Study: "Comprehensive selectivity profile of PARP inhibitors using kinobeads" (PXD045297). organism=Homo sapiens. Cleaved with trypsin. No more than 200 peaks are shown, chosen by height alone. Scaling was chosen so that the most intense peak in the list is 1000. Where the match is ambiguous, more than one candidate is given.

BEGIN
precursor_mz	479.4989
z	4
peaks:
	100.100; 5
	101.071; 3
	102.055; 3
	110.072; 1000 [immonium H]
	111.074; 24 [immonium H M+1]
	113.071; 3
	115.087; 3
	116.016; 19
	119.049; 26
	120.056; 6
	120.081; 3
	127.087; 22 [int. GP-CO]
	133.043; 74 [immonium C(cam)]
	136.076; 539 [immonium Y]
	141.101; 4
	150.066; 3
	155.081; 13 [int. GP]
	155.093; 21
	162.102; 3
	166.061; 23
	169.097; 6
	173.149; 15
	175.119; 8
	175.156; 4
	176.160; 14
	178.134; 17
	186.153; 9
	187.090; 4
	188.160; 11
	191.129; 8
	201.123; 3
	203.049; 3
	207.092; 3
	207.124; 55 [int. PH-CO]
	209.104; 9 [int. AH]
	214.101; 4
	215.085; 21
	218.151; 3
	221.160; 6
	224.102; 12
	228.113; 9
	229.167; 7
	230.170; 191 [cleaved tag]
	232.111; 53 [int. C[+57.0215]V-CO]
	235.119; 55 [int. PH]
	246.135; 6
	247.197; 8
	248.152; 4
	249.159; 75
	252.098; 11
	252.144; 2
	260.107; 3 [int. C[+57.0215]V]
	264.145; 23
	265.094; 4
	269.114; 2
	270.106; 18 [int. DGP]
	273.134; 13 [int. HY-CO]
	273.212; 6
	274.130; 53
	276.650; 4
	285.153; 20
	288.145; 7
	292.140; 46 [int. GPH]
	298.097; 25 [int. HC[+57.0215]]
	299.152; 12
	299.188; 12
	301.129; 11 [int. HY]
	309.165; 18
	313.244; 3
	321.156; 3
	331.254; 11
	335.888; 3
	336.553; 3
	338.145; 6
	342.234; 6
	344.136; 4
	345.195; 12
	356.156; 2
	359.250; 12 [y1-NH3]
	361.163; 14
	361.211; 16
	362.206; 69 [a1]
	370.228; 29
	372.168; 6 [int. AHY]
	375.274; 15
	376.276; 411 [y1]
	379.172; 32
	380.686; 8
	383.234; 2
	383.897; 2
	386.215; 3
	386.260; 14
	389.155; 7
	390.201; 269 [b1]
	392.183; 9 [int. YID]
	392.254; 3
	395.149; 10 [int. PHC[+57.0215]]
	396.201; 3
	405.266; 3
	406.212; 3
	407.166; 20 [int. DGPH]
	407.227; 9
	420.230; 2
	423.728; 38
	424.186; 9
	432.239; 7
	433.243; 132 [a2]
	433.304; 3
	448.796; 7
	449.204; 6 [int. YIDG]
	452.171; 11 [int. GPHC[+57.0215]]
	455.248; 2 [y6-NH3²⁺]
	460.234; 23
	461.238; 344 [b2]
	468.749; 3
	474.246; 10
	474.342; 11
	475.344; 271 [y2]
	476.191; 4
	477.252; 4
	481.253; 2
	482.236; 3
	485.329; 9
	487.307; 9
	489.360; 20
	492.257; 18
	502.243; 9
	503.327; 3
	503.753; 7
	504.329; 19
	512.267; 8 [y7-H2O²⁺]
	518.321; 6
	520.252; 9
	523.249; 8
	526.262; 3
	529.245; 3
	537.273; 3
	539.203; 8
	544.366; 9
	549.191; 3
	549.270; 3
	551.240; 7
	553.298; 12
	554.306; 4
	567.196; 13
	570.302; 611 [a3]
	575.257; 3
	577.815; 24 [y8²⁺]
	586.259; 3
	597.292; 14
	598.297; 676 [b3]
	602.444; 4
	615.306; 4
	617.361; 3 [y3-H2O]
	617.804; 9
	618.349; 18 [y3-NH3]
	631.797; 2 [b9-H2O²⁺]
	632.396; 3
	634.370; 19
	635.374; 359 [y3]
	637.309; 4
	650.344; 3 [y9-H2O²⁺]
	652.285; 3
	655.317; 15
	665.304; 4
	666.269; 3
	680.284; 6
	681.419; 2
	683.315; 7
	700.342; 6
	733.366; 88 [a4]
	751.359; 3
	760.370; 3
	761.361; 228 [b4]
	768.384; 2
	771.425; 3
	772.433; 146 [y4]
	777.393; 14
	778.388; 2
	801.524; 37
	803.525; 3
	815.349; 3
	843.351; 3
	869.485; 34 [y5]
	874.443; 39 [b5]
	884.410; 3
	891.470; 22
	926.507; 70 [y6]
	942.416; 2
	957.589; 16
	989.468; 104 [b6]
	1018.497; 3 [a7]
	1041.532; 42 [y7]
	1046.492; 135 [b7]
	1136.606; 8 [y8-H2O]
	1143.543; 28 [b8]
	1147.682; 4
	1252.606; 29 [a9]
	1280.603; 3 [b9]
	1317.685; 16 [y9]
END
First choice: [+229.1629]-C[+57.0215]AHYIDGPHC[+57.0215]VK[+229.1629] - 99%
Chemical formula: C78[13C]8H133N21[15N]2O22S2; Explained intensity: 83%; Cleavages seen: 11 of 11; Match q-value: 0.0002; Protein: Epidermal growth factor receptor (EGFR, P00533); Position in protein: 582-593; Species: Homo sapiens; Peptide ends: one end was not made by the enzyme; Stretches of unproven order: none